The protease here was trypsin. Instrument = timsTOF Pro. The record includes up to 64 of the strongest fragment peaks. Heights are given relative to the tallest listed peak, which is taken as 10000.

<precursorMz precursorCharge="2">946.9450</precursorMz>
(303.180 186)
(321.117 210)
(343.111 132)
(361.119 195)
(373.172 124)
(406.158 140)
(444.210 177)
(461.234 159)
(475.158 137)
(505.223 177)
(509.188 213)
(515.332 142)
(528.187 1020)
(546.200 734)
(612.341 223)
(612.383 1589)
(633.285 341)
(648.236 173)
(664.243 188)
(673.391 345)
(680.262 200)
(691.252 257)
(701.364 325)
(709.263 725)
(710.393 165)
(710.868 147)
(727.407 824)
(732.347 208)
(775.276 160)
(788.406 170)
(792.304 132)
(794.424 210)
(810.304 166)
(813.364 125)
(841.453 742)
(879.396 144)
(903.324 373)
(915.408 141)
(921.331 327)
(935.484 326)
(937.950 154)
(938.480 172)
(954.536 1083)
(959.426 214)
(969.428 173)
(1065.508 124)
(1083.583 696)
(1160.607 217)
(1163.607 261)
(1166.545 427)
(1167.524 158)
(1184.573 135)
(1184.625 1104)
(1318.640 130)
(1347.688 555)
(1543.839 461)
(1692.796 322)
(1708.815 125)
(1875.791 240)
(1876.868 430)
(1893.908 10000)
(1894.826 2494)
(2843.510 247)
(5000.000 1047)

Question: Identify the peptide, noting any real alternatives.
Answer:
#1 EAC(+57.02)NAYTELNDPIVQR (confidence 99%)

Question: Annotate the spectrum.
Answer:
  612.383 y5
  1184.625 y10
  954.536 y8
  528.187 b5-H2O
  727.407 y6
  841.453 y7
  546.200 b5
  709.263 b6
  1083.583 y9
  1347.688 y11
  921.331 b8-H2O
  701.364 y12-NH3(2+)
  1692.796 y14
  691.252 b6-H2O
  361.119 b3
  303.180 y2
  810.304 b7
  710.393 y6-NH3
  937.950 precursor-H2O(2+)
  515.332 y4
  475.158 b4
  343.111 b3-H2O
  792.304 b7-H2O
Looks chimeric with: SVGDDEKVEFDIVQGEK (2+, m/z 947.46): y4 461.234, y6 673.391, y8 935.484, b9 959.426